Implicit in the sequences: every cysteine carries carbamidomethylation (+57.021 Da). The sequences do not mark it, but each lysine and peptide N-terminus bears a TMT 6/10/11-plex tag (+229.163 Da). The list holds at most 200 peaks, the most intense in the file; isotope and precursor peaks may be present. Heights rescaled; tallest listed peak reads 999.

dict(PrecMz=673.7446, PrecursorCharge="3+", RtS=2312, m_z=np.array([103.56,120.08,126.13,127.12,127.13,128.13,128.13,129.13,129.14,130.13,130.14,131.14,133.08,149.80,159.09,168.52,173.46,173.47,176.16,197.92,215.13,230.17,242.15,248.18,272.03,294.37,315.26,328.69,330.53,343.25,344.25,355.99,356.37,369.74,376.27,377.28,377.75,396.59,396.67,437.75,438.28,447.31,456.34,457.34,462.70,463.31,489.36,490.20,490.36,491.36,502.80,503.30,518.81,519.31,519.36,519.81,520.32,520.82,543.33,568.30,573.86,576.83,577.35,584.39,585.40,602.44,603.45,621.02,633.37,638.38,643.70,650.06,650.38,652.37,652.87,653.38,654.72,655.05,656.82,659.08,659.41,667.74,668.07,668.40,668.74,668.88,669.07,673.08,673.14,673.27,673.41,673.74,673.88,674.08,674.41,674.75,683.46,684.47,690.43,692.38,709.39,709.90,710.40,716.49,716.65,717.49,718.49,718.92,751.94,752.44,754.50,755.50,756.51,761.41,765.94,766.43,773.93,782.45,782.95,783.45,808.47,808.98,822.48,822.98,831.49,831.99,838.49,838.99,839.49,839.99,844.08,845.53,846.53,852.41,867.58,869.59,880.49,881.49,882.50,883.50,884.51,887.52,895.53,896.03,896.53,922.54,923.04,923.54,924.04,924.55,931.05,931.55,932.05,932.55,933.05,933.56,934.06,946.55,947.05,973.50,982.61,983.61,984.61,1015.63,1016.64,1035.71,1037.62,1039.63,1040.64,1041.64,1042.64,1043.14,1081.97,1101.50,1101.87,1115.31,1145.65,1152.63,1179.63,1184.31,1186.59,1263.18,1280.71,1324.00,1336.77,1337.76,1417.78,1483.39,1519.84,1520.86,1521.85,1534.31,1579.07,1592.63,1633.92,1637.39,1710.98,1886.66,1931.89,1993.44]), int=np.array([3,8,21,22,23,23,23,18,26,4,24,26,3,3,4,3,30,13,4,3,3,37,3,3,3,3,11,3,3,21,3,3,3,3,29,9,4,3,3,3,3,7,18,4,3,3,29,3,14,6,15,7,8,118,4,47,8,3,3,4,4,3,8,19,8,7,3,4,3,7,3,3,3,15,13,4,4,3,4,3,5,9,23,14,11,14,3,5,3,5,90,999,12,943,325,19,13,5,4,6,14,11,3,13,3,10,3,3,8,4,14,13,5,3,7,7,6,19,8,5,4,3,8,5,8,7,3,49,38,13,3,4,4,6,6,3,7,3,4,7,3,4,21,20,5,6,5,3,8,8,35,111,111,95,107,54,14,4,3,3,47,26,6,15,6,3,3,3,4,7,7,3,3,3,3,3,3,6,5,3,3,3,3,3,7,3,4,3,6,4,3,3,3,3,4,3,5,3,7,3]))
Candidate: IIQVALDGLENILK and a sodium ion in place of a proton (+21.982 Da), position not fixed by the fragments [0.90]
From protein: Importin subunit alpha (CTHT_0052900, G0SDT2)
Taxon: Chaetomium thermophilum
Assigned peaks:
- 376.27: y1
- 489.36: y2
- 602.44: y3
- 716.49: y4
- 1037.62: y7
- 519.31: y7^2
- 1152.63: y8
- 576.83: y8^2
- 633.37: y9^2
- 1336.77: y10
- 668.88: y10^2
- 782.45: y12^2
- 838.99: y13^2
- 343.25: b1
- 456.34: b2
- 584.39: b3
- 683.46: b4
- 754.50: b5
- 867.58: b6
- 982.61: b7
- 1039.63: b8
- 1417.78: b11
- 568.30: y8-NH3^2
- 773.93: y12-NH3^2
- 315.26: a1
- 667.74: p-H2O^3
- 668.07: p-NH3^3
- 673.74: p^3
- 242.15: int IQ
- 230.17: intact tag
- 126.13: tag reporter
- 127.12: tag reporter
- 127.13: tag reporter
- 128.13: tag reporter
- 128.13: tag reporter
- 129.13: tag reporter
- 129.14: tag reporter
- 130.13: tag reporter
- 130.14: tag reporter
- 131.14: tag reporter
- 344.25: b1+i
- 377.28: y1+i
- 457.34: b2+i
- 490.36: y2+i
- 491.36: y2+2i
- 519.81: y7^2+i
- 520.32: y7^2+2i
- 520.82: y7^2+3i
- 585.40: b3+i
- 603.45: y3+i
- 668.40: p-NH3^3+i
- 668.74: p-NH3^3+2i
- 669.07: p-NH3^3+3i
- 674.08: p^3+i
- 674.41: p^3+2i
- 674.75: p^3+3i
- 684.47: b4+i
- 717.49: y4+i
- 718.49: y4+2i
- 755.50: b5+i
- 756.51: b5+2i
- 782.95: y12^2+i
- 783.45: y12^2+2i
- 839.49: y13^2+i
- 839.99: y13^2+2i
- 983.61: b7+i
- 984.61: b7+2i
- 1337.76: y10+i

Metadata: The material is from Thermochaetoides thermophila. The sample: strain: CGMCC 3.17990; material: mycelium; medium: CCM medium; time: 3 days growth; temperature: 30, 50 and 55 °C mixed in one TMT set; fraction: 2. Enzymatic digestion was performed using trypsin. The measurements used Q Exactive Plus as the mass spectrometer and HCD for fragmentation.